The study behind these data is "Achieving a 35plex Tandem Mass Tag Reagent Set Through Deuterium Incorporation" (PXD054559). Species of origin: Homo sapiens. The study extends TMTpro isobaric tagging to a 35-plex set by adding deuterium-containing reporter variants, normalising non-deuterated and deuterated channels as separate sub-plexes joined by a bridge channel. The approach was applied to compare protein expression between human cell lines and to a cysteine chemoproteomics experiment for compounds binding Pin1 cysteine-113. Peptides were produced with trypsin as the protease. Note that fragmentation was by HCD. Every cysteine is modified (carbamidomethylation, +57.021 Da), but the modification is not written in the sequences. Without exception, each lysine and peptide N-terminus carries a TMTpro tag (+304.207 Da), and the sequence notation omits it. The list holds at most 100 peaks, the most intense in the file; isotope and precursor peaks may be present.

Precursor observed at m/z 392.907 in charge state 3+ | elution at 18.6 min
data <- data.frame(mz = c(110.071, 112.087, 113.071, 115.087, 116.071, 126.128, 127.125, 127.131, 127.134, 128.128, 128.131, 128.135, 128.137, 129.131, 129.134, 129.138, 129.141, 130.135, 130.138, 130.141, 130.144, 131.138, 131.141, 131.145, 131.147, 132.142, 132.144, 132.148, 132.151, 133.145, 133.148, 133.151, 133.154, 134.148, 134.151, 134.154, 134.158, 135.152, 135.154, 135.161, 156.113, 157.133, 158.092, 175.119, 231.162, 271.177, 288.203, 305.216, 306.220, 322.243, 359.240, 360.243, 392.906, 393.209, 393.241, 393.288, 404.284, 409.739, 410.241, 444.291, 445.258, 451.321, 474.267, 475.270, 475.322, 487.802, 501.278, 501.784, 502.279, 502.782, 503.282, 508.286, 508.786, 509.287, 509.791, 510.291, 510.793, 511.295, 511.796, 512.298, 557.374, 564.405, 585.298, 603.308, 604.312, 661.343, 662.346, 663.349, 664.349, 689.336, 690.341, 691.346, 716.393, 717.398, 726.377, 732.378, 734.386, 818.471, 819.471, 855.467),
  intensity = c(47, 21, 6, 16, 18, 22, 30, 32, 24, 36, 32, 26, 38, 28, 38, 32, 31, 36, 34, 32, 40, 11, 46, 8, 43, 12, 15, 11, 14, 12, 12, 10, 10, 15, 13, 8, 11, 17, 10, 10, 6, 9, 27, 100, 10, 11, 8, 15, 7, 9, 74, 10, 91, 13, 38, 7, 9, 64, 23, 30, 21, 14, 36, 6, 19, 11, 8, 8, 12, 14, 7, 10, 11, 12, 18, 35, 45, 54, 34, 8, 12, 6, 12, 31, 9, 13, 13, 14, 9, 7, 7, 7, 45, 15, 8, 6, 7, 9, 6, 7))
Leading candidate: RLEDALR (confidence 95%)
Modifications: only the fixed ones
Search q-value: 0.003
Matched peaks: 112.087 (Imm-R-NH3); 126.128 (tag reporter); 127.125 (tag reporter); 127.131 (tag reporter); 127.134 (tag reporter); 128.128 (tag reporter); 128.131 (tag reporter); 128.135 (tag reporter); 128.137 (tag reporter); 129.131 (tag reporter); 129.134 (tag reporter); 129.138 (tag reporter); 129.141 (tag reporter); 130.135 (tag reporter); 130.138 (tag reporter); 130.141 (tag reporter); 130.144 (tag reporter); 131.138 (tag reporter); 131.141 (tag reporter); 131.145 (tag reporter); 131.147 (tag reporter); 132.142 (tag reporter); 132.144 (tag reporter); 132.148 (tag reporter); 132.151 (tag reporter); 133.145 (tag reporter); 133.148 (tag reporter); 133.151 (tag reporter); 133.154 (tag reporter); 134.148 (tag reporter); 134.151 (tag reporter); 134.154 (tag reporter); 134.158 (tag reporter); 135.152 (tag reporter); 135.154 (tag reporter); 135.161 (tag reporter); 158.092 (y1-NH3); 175.119 (y1); 231.162 (b1++); 271.177 (y2-NH3); 288.203 (y2); 305.216 (whole tag); 306.220 (whole tag M+1); 359.240 (y3); 360.243 (y3 M+1); 392.906 (p+++); 393.241 (p+++ M+1); 409.739 (b4++); 410.241 (b4++ M+1); 445.258 (b5++); 474.267 (y4); 475.270 (y4 M+1); 557.374 (b2-NH3); 585.298 (y5-H2O); 603.308 (y5); 604.312 (y5 M+1); 716.393 (y6); 717.398 (y6 M+1); 818.471 (b4); 819.471 (b4 M+1)